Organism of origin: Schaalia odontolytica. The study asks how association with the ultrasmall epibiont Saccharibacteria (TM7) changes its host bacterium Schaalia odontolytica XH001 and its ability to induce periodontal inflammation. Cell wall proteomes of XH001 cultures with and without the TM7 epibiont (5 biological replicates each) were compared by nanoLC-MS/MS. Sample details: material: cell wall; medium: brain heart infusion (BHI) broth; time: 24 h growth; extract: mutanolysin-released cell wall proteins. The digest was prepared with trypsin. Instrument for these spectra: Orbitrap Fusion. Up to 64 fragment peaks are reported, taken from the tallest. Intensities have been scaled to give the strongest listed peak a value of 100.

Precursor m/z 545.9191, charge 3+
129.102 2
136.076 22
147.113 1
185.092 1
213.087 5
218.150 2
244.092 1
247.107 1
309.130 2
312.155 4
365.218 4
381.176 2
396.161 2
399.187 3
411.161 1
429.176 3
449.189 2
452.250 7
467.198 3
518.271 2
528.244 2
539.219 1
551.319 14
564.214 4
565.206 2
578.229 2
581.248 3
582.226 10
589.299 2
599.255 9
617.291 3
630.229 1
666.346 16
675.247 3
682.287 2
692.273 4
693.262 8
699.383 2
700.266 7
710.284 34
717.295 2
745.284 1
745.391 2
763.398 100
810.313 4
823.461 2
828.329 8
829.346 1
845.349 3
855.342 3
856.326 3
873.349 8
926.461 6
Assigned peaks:
147.11,y1 +K
218.15,y2 +A
365.22,y3 +F
452.25,y4 +S
551.32,y5 +V
666.35,y6 +D
763.40,y7 +P
926.46,y8 +Y
309.13,b3 +GNH
396.16,b4 +S
467.20,b5 +A
582.23,b6 +D
710.28,b7 +Q
873.35,b8 +Y
129.10,y1-H2O
745.39,y7-H2O
449.19,b5-H2O
564.21,b6-H2O
692.27,b7-H2O
693.26,b7-NH3
855.34,b8-H2O
856.33,b8-NH3
682.29,a7
845.35,a8
185.09,int. PD-CO
213.09,int. PD
244.09,int. DQ
312.16,int. PDV
399.19,int. PDVS
411.16,int. HSAD
617.29,int. PDVSFA
136.08,Y immonium
First choice: GNHSADQYPDVSFAK (99%)
Precursor error: +1.8 ppm; Cleavages seen: 12 of 14; Precursor neutral mass: 1634.735 Da; Specificity: one end was not made by the enzyme